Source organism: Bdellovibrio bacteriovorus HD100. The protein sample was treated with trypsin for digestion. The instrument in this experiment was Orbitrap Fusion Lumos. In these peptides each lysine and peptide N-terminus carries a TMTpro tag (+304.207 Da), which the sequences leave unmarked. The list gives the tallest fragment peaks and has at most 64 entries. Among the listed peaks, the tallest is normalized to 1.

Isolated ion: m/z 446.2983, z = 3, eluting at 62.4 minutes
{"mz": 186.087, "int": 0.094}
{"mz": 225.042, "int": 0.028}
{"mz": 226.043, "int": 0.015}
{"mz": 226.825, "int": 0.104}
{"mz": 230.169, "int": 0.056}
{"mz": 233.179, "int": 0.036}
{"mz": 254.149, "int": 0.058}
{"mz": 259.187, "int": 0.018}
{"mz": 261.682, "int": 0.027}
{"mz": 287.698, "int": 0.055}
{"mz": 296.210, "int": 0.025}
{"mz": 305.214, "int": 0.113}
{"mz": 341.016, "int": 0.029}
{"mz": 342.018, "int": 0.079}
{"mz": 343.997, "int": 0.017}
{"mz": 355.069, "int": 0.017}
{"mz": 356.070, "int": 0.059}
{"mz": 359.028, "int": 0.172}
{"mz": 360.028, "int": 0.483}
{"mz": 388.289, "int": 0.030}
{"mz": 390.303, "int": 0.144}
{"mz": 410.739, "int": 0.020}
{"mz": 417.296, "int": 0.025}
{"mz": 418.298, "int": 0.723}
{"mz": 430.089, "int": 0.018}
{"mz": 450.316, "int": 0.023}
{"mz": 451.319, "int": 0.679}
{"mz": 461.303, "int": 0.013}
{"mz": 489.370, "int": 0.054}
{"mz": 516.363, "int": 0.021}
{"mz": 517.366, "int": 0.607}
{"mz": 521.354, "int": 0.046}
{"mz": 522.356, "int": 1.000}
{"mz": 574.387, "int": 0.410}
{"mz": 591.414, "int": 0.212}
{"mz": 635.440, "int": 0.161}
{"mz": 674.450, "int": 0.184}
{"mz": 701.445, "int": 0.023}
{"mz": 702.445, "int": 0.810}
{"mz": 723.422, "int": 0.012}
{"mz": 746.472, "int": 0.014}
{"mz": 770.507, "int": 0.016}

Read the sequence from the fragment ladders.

Neutral mass 1335.873 Da (precursor m/z 446.2983, 3+).

The y series goes from the C-terminus, and its starting value is water plus a proton (19.018):
y1 451.319: +432.301 = K(+304.21)
y2 522.356: +71.037 = A
y3 635.440: +113.084 = L/I
The last y ion falls 701.44 short of MH+, which corresponds to a gap, left open

Starting from a proton (1.007), the b series reads from the N-terminus:
b1 418.298: +417.291 = L/I with the terminal +304.21
b2 517.366: +99.068 = V
b3 574.387: +57.021 = G
b4 702.445: +128.058 = Q
Beyond the last b ion, up to the whole peptide (MH+, less water): 616.42 = a gap, left open

Matched peptide: LVGQIAK. Calculated mass: 1335.874 Da. Caveat: nothing in these steps tells L from I.

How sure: 99%
Ions assigned: 186.087 int(GQ); 261.682 y2++; 305.214 cleaved tag; 390.303 a1; 418.298 b1; 451.319 y1; 489.370 a2; 517.366 b2; 522.356 y2; 574.387 b3; 635.440 y3; 674.450 a4; 702.445 b4; 746.472 y4-NH3